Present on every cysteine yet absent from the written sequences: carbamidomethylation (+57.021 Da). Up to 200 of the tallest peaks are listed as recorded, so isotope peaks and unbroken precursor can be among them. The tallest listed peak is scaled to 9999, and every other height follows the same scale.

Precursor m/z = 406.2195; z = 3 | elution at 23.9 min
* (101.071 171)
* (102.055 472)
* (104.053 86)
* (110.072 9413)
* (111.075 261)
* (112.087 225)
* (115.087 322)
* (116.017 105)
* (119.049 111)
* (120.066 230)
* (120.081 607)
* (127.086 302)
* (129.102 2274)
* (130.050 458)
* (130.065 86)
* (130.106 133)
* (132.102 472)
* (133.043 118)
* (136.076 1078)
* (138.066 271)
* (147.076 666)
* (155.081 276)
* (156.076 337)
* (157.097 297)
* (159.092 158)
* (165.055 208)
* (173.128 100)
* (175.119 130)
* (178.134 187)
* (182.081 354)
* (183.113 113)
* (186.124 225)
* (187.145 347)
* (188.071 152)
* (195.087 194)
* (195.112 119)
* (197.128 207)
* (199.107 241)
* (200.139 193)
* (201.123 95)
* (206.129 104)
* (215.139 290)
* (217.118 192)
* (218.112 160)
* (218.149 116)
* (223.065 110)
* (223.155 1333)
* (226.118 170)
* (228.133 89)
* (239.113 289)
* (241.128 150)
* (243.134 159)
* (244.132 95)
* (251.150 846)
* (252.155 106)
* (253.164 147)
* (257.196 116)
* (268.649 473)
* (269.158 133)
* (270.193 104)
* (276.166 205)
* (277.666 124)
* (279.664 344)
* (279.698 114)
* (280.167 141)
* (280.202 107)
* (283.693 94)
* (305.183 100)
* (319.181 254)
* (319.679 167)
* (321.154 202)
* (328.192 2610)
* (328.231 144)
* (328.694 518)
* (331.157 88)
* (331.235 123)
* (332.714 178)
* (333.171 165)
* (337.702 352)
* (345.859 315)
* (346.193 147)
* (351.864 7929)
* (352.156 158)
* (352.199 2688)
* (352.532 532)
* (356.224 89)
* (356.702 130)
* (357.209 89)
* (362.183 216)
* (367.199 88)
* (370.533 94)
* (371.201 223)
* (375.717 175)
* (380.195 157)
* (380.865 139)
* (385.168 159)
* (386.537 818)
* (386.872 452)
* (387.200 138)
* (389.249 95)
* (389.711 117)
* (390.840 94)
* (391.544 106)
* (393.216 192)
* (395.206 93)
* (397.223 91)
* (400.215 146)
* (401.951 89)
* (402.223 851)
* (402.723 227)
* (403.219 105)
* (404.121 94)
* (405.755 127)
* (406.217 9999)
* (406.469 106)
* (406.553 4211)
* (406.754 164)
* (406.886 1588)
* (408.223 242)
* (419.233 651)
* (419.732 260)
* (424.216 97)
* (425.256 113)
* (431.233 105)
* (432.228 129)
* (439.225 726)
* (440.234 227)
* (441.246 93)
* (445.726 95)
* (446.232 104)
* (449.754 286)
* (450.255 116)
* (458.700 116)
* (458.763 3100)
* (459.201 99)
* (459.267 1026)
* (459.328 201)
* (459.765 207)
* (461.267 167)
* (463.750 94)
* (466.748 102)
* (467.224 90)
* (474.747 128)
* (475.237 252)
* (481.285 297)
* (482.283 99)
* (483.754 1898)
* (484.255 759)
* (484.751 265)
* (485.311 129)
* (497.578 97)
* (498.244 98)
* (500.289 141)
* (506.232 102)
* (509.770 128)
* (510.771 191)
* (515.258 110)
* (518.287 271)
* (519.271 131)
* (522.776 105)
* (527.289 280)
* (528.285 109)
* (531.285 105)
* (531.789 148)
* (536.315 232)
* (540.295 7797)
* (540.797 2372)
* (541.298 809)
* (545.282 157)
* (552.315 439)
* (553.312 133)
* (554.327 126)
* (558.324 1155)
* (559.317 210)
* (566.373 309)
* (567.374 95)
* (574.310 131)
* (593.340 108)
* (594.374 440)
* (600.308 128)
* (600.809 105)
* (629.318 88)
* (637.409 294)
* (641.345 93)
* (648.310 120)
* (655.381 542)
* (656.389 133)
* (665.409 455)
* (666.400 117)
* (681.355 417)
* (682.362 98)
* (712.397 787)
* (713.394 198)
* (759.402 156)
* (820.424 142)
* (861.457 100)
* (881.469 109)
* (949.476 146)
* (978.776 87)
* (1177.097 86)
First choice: HLEREITRY
Probability: 99%
Modifications: none
Calculated mass: 1215.6360 Da
From protein: ELKS/Rab6-interacting/CAST family member 1 (ERC1, Q8IUD2)
Measured neutral mass: 1215.637 Da
Cleavage: one end was not made by the enzyme
Residues the ladder does not order: none
Labelled peaks: y1+ +Y 182.081, y3+ +TR 439.225, y4+ +I 552.315, y5+ +E 681.355, y6++ +R 419.233, y7++ +E 483.754, y8++ +L 540.295, b2+ +HL 251.150, b3+ +E 380.195, b4++ +R 268.649, b5++ +E 333.171, b6++ +I 389.711, b7++ +T 440.234, b8++ +R 518.287, y2-NH3+ 321.154, y6-NH3+ 820.424, y7-NH3+ 949.476, y7-H2O++ 474.747, y7-NH3++ 475.237, y8-H2O++ 531.285, b3-H2O+ 362.183, b4-NH3+ 519.271, b5-NH3+ 648.310, b7-H2O+ 861.457, b7-H2O++ 431.233, b8-NH3++ 509.770, a2+ 223.155, precursor-H2O+++ 400.215, precursor+++ 406.217, int IT-CO 187.145, int IT-H2O 197.128, int IT 215.139, int LE 243.134, immonium E 102.055, immonium H 110.072, immonium R-NH3 112.087, immonium Y 136.076, immonium H M+1 111.075, b2+ M+1 252.155, precursor+++ M+1 406.553, precursor+++ M+2 406.886, y6++ M+1 419.732, y7++ M+1 484.255, y8++ M+1 540.797, y8++ M+2 541.298, y5+ M+1 682.362

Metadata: Sample: Homo sapiens. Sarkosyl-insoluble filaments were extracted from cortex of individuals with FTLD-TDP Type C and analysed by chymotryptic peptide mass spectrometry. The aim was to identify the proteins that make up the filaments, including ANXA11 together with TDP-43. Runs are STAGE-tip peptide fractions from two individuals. Experimental condition: material: prefrontal cortex, sarkosyl-insoluble filament extract; clinical group: FTLD-TDP type C; extract: sarkosyl-insoluble, chymotrypsin digest; fraction: 2. Digestion of the proteins employed chymotrypsin. Instrument = Q Exactive Plus; fragmentation = HCD.